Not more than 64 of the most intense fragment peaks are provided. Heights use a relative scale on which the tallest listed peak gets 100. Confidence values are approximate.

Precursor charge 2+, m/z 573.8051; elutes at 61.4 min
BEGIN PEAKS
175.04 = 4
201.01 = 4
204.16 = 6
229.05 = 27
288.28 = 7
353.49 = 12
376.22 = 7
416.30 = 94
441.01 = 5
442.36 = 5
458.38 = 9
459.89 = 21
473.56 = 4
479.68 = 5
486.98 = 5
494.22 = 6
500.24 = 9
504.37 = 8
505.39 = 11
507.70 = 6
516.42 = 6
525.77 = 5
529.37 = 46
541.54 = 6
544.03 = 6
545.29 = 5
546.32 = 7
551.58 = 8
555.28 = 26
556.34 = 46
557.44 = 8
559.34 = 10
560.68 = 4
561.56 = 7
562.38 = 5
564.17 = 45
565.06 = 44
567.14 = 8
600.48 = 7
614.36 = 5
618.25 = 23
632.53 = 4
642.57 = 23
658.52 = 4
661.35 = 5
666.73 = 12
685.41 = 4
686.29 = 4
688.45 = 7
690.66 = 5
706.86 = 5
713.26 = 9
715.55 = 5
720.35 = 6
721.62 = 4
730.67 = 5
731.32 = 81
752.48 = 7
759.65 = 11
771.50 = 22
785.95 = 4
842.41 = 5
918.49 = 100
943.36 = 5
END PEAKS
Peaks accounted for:
  204.16 y_2
  229.05 b_2
  376.22 b_3
  416.30 y_4
  459.89 y_8(2+)
  505.39 b_4
  529.37 y_5
  600.48 b_5-H2O
  618.25 b_5
  642.57 y_6
  713.26 b_6-H2O
  731.32 b_6
  771.50 y_7
  918.49 y_8
Call: VEFELLPDGK
Confidence in the match: 99%
Competing matches: n/a
Chemical formula: C53H83N11O17 | Theoretical neutral mass: 1145.5968 Da | Precursor error: -1.0 ppm | Share of listed intensity explained: 52% | Bond coverage: 6 of 9 | Precursor neutral mass: 1145.596 Da | Order not shown by the fragments: V1-E2, P7-D8, G9-K10

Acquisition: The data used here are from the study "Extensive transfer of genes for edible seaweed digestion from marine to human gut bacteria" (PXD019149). The sample was prepared from Bacteroides thetaiotaomicron. Sample details: strain: 3731. Cleaved with trypsin. Mass spectrometer LTQ Orbitrap Classic, fragmentation CID. Expect fragment mass errors of up to 0.5 m/z.